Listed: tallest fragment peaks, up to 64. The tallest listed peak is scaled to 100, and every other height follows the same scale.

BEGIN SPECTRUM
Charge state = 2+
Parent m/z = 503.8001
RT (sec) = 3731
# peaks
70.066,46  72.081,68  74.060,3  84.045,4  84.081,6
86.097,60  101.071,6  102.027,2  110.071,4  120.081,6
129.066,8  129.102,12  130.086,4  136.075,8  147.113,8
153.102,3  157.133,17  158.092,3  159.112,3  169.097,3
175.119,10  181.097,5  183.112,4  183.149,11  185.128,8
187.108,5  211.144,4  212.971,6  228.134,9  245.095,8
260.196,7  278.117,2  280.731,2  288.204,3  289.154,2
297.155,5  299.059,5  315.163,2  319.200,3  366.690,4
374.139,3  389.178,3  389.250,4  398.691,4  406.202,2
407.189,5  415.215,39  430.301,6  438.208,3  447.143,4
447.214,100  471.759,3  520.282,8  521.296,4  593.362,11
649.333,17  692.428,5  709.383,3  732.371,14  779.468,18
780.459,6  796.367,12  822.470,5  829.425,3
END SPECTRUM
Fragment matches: y(1) 147.113 | y(2) 260.196 | y(4) 430.301 | y(5) 593.362 | y(6) 692.428 | y(7) 779.468 | b(2) 129.066 | b(3) 228.134 | b(4) 315.163 | y(1)-H2O 129.102 | y(1)-NH3 130.086 | b(4)-H2O 297.155 | a(2) 101.071 | internal SVYG 407.189 | V immonium 72.081 | K-NH3 immonium 84.081 | L/I immonium 86.097 | Y immonium 136.075
Peptide: AGVSVYGIIK (confidence 0.99)
Chemical formula: C47H79N11O13
Error: -0.2 ppm
Matched intensity: 37%
Cleavages seen: 7 of 9
Species: Bos taurus
Observed mass: 1005.586 Da
Residues whose order the peaks leave open: A1-G2, G7-I8

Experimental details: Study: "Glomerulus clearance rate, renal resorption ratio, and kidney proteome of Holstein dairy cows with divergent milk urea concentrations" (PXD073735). The biological material was derived from Bos taurus. Conditions of this sample: strain: German Holstein; material: kidney cortex and medulla; medium: total mixed ration, 15% crude protein. Peptides were produced with trypsin as the protease. Data were collected on Q Exactive HF.